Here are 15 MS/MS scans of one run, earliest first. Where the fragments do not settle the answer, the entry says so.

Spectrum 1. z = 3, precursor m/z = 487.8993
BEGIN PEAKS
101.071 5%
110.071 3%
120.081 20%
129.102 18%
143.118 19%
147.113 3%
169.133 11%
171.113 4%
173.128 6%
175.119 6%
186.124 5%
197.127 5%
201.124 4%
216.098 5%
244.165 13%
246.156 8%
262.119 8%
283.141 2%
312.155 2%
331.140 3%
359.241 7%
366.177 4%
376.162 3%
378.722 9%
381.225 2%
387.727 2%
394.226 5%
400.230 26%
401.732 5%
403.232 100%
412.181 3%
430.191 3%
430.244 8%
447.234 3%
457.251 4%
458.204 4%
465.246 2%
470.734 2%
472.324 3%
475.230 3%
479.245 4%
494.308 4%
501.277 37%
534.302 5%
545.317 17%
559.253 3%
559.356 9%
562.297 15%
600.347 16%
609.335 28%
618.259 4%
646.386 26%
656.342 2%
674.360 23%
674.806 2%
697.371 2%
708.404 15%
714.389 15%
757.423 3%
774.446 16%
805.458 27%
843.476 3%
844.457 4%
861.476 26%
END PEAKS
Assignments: no ion series assigned
Sequence: none found
Several fragments fit a peptide of similar m/z: ISQSSLIAR (2+, m/z 487.79): 175.119 -> y1 | 201.124 -> b2 | 246.156 -> y2 | 359.241 -> y3 | 472.324 -> y4 | 559.356 -> y5 | 646.386 -> y6 | 774.446 -> y7 | 861.476 -> y8

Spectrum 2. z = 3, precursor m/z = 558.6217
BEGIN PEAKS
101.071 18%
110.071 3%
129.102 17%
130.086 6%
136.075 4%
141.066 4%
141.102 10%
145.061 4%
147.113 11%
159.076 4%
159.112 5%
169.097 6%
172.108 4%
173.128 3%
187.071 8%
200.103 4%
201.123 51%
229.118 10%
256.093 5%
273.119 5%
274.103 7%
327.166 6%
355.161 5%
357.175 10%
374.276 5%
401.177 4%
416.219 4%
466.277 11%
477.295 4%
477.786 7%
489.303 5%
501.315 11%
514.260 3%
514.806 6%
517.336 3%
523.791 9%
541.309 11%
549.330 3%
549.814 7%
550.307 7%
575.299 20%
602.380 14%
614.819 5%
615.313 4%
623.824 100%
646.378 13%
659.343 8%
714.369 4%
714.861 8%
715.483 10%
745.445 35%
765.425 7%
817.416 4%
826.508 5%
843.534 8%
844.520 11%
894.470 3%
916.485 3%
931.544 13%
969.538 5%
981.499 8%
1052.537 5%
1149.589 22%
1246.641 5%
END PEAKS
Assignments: 147.113 -> y1 | 523.791 -> y10 2+ | 129.102 -> y1-H2O | 130.086 -> y1-NH3 | 101.071 -> Q immonium
Sequence: RMPQDGRIQMSIGGK
Estimated confidence: 60%

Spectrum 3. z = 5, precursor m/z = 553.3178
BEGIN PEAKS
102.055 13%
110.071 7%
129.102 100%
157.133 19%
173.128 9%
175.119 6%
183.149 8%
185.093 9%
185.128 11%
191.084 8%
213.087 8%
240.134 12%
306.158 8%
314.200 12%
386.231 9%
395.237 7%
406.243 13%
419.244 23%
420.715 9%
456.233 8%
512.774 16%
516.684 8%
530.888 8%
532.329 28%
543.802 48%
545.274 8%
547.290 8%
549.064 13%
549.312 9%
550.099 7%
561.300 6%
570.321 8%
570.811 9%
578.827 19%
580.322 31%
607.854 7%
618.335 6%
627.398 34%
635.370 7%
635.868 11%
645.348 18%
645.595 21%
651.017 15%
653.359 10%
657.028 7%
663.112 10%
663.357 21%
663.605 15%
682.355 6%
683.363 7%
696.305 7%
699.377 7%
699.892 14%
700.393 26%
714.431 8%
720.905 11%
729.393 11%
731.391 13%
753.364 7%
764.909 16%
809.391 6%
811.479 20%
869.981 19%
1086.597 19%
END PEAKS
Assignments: no ion series assigned
Sequence: not identified

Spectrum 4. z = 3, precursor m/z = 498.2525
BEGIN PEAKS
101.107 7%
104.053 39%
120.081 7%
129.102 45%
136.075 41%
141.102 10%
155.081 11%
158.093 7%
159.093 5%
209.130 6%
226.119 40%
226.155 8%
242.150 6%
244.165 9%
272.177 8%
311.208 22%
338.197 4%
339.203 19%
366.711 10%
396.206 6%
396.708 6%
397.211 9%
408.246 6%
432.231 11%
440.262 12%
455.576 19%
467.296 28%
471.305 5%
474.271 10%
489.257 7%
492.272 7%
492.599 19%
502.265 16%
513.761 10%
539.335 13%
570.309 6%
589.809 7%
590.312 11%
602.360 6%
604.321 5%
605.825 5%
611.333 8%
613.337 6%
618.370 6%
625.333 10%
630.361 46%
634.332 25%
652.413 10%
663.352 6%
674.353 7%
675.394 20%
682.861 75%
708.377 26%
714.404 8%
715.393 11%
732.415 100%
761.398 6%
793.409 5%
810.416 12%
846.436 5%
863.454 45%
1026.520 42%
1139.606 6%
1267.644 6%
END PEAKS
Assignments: no ion series assigned
Sequence: no confident match
Several fragments fit a peptide of similar m/z: KPGAIYMGGFRAPK (3+, m/z 498.28): 226.155 -> b2 | 244.165 -> y2 | 467.296 -> b5 | 471.305 -> y4 | 618.370 -> y5 | 630.361 -> b6 | 675.394 -> y6 | 732.415 -> y7 | 761.398 -> b7 | 863.454 -> y8 | 1026.520 -> y9 | 1139.606 -> y10

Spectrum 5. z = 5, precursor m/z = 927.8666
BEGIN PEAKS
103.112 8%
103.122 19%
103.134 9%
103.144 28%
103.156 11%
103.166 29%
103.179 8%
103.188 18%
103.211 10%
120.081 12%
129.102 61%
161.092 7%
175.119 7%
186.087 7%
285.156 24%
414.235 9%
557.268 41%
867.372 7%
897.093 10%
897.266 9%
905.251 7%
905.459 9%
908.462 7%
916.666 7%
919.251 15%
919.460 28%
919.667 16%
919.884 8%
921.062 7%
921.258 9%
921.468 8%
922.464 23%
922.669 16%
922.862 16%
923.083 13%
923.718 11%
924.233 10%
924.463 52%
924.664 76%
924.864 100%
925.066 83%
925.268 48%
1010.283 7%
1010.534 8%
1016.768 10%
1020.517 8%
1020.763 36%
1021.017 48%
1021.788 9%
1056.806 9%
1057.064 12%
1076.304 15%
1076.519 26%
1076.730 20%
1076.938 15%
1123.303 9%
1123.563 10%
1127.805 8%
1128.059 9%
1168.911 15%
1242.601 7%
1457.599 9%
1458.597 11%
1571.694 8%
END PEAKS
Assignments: no ion series assigned
Sequence: unknown

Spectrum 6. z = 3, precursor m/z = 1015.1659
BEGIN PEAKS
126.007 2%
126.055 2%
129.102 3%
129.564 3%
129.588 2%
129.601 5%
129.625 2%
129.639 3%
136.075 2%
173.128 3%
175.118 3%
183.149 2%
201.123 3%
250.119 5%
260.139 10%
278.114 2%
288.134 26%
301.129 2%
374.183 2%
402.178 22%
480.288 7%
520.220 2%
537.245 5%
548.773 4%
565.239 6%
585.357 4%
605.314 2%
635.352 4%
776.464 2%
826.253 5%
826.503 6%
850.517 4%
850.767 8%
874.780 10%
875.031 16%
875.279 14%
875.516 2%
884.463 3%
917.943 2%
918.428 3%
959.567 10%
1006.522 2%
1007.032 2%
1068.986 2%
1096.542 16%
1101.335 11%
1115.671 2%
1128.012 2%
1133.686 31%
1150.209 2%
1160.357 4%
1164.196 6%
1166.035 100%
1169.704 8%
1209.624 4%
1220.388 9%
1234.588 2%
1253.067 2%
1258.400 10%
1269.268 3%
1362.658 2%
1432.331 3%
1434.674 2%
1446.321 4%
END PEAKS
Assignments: no ion series assigned
Sequence: unidentified
Several fragments fit a peptide of similar m/z: TWNYPPPPVIIRPQPPPPRPVPPSPIPLPVKPSLYR (4+, m/z 1015.83): 175.118 -> y1 | 288.134 -> b2 | 402.178 -> b3 | 565.239 -> b4 | 635.352 -> y5 | 959.567 -> y8 | 1169.704 -> y10

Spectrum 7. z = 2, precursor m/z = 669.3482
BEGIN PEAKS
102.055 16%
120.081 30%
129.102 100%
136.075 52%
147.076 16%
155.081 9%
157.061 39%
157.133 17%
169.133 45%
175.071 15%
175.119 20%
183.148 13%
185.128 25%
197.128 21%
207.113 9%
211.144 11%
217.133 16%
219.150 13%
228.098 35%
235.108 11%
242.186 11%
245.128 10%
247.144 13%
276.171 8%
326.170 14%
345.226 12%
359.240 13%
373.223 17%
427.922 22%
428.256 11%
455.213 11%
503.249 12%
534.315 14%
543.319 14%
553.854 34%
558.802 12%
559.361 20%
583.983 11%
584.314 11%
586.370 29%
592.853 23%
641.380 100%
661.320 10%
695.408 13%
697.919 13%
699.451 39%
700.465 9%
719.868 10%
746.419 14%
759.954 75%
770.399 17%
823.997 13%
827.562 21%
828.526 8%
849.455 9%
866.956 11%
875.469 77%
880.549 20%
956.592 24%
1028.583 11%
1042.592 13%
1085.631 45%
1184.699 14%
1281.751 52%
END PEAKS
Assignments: no ion series assigned
Sequence: unidentified
Several fragments fit a peptide of similar m/z: SSAPFKPLYESALPVEEKLNIIAR (4+, m/z 668.87): 175.071 -> b2 | 175.119 -> y1 | 359.240 -> y3 | 586.370 -> y5 | 699.451 -> y6 | 956.592 -> y8 | 1085.631 -> y9 | 1184.699 -> y10 | 1281.751 -> y11

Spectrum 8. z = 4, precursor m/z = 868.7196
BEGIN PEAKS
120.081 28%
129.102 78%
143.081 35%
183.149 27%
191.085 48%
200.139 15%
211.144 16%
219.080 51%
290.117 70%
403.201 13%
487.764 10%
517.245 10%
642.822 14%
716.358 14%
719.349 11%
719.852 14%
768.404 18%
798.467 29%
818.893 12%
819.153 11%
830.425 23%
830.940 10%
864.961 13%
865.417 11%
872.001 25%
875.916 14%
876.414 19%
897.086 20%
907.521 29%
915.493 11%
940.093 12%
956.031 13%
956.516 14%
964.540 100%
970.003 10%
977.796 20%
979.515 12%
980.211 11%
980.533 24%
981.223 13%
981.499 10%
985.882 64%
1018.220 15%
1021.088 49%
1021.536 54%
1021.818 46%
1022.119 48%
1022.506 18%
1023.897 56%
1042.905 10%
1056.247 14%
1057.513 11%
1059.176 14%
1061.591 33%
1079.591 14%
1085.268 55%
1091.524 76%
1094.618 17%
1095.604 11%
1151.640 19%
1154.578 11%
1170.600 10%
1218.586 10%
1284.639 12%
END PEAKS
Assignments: no ion series assigned
Sequence: no reliable match

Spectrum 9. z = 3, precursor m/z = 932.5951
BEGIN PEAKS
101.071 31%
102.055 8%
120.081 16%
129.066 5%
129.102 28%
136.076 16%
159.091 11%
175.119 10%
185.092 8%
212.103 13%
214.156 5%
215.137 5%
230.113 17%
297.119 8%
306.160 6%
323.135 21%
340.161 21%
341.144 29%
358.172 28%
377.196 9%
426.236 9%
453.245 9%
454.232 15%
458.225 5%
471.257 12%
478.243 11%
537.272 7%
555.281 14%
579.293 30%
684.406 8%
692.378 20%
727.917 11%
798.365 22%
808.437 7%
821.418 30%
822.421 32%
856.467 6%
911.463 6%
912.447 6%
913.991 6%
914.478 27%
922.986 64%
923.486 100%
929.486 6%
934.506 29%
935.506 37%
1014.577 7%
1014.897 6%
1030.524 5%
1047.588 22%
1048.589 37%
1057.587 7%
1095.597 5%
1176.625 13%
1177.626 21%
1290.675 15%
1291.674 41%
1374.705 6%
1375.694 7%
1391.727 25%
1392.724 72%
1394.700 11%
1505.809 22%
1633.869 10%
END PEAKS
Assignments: no ion series assigned
Sequence: none found
Several fragments fit a peptide of similar m/z: QTQITNELLEITTAMR (2+, m/z 931.49): 175.119 -> y1 | 230.113 -> b2 | 306.160 -> y2 | 358.172 -> b3 | 377.196 -> y3 | 471.257 -> b4 | 478.243 -> y4 | 579.293 -> y5 | 692.378 -> y6 | 821.418 -> y7 | 934.506 -> y8 | 1047.588 -> y9 | 1176.625 -> y10 | 1290.675 -> y11 | 1391.727 -> y12

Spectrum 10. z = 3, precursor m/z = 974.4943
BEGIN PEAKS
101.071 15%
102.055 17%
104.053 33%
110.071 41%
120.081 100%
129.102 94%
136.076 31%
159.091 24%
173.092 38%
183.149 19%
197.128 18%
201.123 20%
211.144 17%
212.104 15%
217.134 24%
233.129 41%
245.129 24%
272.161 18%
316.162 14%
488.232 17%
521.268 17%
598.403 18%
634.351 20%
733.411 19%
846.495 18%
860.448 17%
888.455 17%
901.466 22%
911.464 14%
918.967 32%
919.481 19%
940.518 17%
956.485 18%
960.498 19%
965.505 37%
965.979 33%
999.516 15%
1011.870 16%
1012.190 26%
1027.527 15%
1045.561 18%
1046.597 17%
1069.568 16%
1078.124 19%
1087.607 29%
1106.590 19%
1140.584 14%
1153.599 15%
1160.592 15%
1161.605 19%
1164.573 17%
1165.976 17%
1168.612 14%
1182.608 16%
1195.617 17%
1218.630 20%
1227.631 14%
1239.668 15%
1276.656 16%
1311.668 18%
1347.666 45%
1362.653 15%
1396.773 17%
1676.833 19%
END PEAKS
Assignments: no ion series assigned
Sequence: no peptide assigned

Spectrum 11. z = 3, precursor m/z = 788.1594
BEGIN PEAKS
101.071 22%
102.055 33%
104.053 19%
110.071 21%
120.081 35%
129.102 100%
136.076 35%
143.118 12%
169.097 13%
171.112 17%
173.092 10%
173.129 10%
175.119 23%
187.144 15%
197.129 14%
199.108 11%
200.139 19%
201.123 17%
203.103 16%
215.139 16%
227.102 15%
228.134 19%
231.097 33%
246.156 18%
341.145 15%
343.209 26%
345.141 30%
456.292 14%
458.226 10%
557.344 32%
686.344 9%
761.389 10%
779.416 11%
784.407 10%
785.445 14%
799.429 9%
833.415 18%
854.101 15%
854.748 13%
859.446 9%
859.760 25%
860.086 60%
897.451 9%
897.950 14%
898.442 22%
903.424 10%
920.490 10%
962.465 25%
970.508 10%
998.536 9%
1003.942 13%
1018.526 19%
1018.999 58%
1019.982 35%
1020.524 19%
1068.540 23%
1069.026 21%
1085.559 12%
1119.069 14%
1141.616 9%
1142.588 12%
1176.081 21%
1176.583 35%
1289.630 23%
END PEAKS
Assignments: no ion series assigned
Sequence: unidentified

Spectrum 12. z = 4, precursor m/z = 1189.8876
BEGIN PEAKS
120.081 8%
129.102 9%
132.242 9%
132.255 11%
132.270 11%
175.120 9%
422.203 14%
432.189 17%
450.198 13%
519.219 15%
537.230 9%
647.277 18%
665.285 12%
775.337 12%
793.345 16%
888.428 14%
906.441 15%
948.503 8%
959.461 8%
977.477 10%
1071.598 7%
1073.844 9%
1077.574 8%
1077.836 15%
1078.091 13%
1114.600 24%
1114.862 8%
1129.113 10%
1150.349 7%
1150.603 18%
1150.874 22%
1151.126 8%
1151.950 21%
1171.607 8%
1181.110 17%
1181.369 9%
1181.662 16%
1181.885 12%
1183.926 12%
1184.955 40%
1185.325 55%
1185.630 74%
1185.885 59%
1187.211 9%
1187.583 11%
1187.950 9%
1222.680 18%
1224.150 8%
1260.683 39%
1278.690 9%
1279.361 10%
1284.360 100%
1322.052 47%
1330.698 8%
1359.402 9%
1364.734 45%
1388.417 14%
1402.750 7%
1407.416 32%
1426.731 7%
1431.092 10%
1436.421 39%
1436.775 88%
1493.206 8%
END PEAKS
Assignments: no ion series assigned
Sequence: no peptide assigned

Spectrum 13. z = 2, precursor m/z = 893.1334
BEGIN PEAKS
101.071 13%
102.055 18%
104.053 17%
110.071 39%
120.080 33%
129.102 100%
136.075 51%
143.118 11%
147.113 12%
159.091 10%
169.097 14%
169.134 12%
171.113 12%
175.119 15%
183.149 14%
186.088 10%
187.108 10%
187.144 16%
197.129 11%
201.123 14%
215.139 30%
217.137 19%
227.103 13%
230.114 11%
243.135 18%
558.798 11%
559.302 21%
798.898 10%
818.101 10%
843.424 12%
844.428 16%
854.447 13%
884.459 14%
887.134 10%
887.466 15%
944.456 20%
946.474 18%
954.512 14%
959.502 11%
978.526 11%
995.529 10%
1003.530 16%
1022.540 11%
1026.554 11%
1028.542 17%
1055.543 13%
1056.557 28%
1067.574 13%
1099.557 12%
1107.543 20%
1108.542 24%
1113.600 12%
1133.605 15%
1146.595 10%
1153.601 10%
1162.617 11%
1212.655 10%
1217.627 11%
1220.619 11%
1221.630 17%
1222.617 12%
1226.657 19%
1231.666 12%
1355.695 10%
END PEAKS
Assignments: no ion series assigned
Sequence: not identified

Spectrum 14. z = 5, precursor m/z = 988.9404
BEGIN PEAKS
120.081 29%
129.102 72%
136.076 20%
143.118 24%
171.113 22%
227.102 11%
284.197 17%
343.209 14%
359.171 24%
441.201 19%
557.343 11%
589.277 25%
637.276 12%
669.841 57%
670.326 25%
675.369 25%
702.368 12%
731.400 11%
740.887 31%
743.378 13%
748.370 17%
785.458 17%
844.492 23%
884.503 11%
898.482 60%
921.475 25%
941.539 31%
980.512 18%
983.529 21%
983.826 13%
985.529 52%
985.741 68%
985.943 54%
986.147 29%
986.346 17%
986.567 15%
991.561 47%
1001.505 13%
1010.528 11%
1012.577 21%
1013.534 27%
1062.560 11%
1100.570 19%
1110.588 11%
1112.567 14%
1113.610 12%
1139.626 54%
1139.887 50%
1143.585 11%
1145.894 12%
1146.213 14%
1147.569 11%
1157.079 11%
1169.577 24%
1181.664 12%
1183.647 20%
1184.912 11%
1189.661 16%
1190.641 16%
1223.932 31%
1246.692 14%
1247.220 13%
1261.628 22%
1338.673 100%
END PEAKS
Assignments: no ion series assigned
Sequence: unidentified
Several fragments fit a peptide of similar m/z: FIGVKEAVFPFNMFPEVDPVLGPEMR (3+, m/z 989.18): 589.277 -> y5 | 844.492 -> b8 | 898.482 -> y8 | 991.561 -> b9 | 1338.673 -> y12

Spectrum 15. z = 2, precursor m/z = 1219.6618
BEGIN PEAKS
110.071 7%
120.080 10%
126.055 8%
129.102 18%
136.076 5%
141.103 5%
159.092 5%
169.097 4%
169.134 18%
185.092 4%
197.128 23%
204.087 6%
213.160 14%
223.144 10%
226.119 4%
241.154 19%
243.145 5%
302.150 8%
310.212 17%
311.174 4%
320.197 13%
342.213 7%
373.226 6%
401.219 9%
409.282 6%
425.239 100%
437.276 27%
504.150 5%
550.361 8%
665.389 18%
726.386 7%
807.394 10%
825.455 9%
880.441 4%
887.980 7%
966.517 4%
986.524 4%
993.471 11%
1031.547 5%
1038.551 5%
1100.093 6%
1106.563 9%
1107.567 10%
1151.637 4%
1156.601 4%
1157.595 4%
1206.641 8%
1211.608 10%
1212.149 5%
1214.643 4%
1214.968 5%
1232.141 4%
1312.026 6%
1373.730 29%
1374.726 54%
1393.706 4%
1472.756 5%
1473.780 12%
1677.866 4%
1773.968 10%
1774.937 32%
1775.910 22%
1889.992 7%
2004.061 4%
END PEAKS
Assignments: no ion series assigned
Sequence: none found

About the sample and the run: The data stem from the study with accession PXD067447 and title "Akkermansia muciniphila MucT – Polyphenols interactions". Origin (species): Akkermansia muciniphila ATCC BAA-835. Experimental condition: strain: MucT (ATCC BAA-835); material: cells; medium: basal medium; treatment: vehicle control; time: 21 h. enzyme=trypsin. Instrument and fragmentation method: Orbitrap Exploris 480, HCD.